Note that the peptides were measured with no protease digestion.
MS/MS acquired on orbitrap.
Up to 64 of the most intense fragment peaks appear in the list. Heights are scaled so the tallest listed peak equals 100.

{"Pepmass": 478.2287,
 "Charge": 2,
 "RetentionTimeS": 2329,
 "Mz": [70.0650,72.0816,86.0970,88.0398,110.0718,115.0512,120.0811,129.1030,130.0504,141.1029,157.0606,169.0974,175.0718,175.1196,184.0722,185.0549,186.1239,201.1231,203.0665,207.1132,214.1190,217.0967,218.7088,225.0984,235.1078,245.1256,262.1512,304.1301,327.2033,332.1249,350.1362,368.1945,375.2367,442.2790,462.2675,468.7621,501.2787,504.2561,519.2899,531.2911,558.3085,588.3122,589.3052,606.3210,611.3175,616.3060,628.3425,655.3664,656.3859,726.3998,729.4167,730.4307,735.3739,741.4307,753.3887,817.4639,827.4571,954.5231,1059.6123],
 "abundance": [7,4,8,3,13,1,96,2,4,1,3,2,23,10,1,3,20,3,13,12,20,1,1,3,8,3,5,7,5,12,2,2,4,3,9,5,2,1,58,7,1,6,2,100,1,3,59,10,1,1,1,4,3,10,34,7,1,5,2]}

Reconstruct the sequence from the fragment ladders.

Since the precursor at m/z 478.2287 has charge 2+, its neutral mass is 954.443 Da.

Starting from water plus a proton (19.018), the y series reads from the C-terminus:
y1 175.1196: +156.1018 = R
y2 262.1512: +87.0316 = S
y3 375.2367: +113.0855 = L/I
y4 462.2675: +87.0308 = S
y5 519.2899: +57.0224 = G
y6 606.3210: +87.0311 = S
y7 753.3887: +147.0677 = F
Delta mass, final y ion to intact peptide (MH+): 202.06 = a gap, perhaps A + M, or C + V, or D + S

The b series is read from the N-terminus and starts from a proton (1.007):
b2 203.0665: +202.0592 = a gap, perhaps A + M, or C + V, or D + S
b3 350.1362: +147.0697 = F

That gives {202.0592}FSGSLSR; these steps do not settle the rest. Read L as L or I.

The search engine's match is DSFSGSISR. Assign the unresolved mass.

The gap of 202.0592 is DS, calculated 202.059.
The whole peptide comes to 954.441 Da, against 954.443 measured.

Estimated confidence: 0.99
Fragment ions: 175.1196: y1 | 262.1512: y2 | 375.2367: y3 | 462.2675: y4 | 519.2899: y5 | 606.3210: y6 | 753.3887: y7 | 203.0665: b2 | 350.1362: b3 | 245.1256: y2-NH3 | 501.2787: y5-H2O | 588.3122: y6-H2O | 735.3739: y7-H2O | 368.1945: y7-H2O++ | 185.0549: b2-H2O | 332.1249: b3-H2O | 88.0398: a1 | 175.0718: a2 | 201.1231: int(SI) | 207.1132: int(SF-CO) | 217.0967: int(SF-H2O) | 235.1078: int(SF) | 86.0970: Imm-L/I | 120.0811: Imm-F